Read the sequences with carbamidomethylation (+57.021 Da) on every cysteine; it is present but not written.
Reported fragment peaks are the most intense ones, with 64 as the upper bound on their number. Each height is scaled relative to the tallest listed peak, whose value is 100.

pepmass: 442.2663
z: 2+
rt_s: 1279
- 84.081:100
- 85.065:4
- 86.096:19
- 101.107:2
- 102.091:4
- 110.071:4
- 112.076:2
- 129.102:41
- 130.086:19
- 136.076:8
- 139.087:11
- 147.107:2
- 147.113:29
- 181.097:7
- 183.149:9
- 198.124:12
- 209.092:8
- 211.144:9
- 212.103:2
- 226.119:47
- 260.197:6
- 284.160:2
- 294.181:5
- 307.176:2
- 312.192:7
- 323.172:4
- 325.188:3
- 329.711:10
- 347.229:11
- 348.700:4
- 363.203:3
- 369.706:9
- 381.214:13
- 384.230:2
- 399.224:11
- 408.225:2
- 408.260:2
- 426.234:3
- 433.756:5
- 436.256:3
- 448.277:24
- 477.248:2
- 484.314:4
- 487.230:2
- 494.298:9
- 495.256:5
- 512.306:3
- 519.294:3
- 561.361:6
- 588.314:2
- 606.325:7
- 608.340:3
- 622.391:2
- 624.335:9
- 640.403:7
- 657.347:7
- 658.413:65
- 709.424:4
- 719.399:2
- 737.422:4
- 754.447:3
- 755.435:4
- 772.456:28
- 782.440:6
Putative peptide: no peptide assigned
Precursor neutral mass: 882.518 Da

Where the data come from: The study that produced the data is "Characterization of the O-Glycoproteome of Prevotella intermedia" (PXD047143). Derived from Prevotella intermedia ATCC 25611 = DSM 20706. Proteins were cut into peptides with trypsin. Instrument of acquisition: Orbitrap Fusion Lumos.